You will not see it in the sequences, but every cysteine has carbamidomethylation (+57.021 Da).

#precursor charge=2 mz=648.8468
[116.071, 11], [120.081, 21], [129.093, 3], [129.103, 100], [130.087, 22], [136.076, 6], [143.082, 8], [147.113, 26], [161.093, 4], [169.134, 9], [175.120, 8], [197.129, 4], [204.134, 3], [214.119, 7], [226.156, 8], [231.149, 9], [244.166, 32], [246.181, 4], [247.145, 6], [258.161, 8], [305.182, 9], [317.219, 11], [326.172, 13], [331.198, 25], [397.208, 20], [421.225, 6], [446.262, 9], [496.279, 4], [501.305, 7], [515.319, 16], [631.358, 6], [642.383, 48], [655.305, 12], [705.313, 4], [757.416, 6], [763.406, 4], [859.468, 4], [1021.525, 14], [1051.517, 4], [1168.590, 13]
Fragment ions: 147.113 -> y1 +K | 246.181 -> y2 +V | 317.219 -> y3 +A | 446.262 -> y4 +E | 642.383 -> y6 +PV | 757.416 -> y7 +D | 1021.525 -> y9 +YT | 1168.590 -> y10 +F | 655.305 -> b5 | 1051.517 -> b9 | 129.103 -> y1-H2O | 130.087 -> y1-NH3 | 258.161 -> b2-H2O | 421.225 -> b3-H2O | 326.172 -> int. PVE | 397.208 -> int. PVEA | 496.279 -> int. PVEAV | 120.081 -> immonium F | 136.076 -> immonium Y
Sequence: KFYTDPVEAVK
Probability: 99%
Also possible: none close
Elemental formula: C61H93N13O18 | Monoisotopic mass: 1295.6762 Da | Matched intensity: 65% | Cleavages seen: 8 of 10 | Species: Homo sapiens | Observed mass: 1295.679 Da | Residues the ladder does not order: Y3-T4, P6-V7

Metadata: The sample comes from Homo sapiens. The data were collected using HCD fragmentation.